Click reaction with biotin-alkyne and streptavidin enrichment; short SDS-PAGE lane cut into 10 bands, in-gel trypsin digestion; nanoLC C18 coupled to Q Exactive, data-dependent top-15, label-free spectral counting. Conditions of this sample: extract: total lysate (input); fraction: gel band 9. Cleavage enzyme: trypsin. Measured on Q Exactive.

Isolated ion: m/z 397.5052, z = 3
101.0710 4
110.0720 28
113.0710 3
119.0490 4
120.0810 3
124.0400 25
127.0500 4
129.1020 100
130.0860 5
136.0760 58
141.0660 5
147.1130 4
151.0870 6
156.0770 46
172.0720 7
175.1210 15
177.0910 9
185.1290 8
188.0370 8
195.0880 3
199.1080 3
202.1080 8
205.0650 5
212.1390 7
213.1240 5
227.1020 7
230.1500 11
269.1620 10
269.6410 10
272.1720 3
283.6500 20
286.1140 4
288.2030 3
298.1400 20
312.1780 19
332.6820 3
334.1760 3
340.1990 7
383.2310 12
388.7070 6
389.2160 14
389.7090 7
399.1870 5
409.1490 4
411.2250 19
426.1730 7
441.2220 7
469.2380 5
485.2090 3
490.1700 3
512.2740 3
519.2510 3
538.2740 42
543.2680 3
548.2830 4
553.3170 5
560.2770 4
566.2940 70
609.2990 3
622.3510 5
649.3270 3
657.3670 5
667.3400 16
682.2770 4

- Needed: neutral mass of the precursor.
  Taking the proton mass 1.00728 off the m/z and then multiplying by 3 gives 1189.494 Da.

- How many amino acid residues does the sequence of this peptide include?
  The peptide has 10 residues.

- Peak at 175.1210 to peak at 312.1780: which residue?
  Taking the difference yields 137.0570, in agreement with histidine (H), residue mass 137.0589.

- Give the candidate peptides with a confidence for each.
  GM[+15.9949]GNNYPEHR
Match confidence: 0.99

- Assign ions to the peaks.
  110.0720 is Imm-H, 136.0760 is Imm-Y, 141.0660 is b2-CH4SO, 175.1210 is y1, 205.0650 is b2, 269.6410 is y4++, 286.1140 is int(GNN), 312.1780 is y2, 399.1870 is y6-H2O++, 426.1730 is b5-CH4SO, 441.2220 is y3, 485.2090 is y8-NH3++, 490.1700 is b5, 538.2740 is y4

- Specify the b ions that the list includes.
  b2 and b5.

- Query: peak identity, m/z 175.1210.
  mz=175.1210; ion=y1; description=the last residue (R), charge 1+